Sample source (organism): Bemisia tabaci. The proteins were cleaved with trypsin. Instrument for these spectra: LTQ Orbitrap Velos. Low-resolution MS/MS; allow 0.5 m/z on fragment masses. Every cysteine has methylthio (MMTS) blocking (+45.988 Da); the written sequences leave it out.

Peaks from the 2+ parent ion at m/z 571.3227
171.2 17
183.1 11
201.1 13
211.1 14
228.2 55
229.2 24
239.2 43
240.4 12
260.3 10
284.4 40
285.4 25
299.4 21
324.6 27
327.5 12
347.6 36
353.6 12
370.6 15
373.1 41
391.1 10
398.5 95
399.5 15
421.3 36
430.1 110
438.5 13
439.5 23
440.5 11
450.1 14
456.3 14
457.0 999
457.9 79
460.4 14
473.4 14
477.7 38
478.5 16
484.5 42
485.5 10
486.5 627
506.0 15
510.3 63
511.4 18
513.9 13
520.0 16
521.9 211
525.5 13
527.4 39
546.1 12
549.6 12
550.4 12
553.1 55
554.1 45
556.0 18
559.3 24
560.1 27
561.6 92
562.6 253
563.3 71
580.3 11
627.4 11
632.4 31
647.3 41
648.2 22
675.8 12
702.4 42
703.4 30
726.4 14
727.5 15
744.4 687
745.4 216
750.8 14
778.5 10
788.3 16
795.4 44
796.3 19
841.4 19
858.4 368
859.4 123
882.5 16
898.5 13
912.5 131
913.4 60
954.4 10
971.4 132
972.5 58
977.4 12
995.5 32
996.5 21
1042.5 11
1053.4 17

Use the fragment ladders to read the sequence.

For precursor m/z 571.3227 and charge 2+: neutral mass 1140.631 Da.

y series, reading in from the C-terminus, initial value water plus a proton (19.018):
y 510.3: +491.3 = a stretch of undetermined residues
y 647.3: +137.0 = H
y 744.4: +97.1 = P
y 858.4: +114.0 = N
y 971.4: +113.0 = L/I
Interval from the last y ion to the full peptide (MH+): 170.2 = possibly A + V, or G + L/I

b series (read from the N-terminus; start 1.007, a proton):
b 632.4: +631.4 = a stretch of undetermined residues
b 795.4: +163.0 = Y
b 995.5: +200.1 = possibly A + E, or L/I + S, or T + V
Gap from the last b ion to MH+ - H2O: 128.1 = K/Q

What the steps support is {170.2}LNPHY{200.1}(K/Q); they leave the rest open. Mass does not tell L from I, so L stands for either.

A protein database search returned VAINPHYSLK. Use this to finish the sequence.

VA weighs 170.106, for the gap of 170.2.
SL weighs 200.116, for the gap of 200.1.
The peptide's calculated mass is 1140.629 Da.

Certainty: confident
What each peak is: 510.3 -> y4, 647.3 -> y5, 744.4 -> y6, 858.4 -> y7, 430.1 -> y7^2+, 971.4 -> y8, 486.5 -> y8^2+, 521.9 -> y9^2+, 632.4 -> b6, 795.4 -> b7, 995.5 -> b9, 398.5 -> b7^2+ or b4, 562.6 -> p-18^2+, 511.4 -> y4 isotope, 648.2 -> y5 isotope, 745.4 -> y6 isotope, 796.3 -> b7 isotope, 859.4 -> y7 isotope, 972.5 -> y8 isotope, 996.5 -> b9 isotope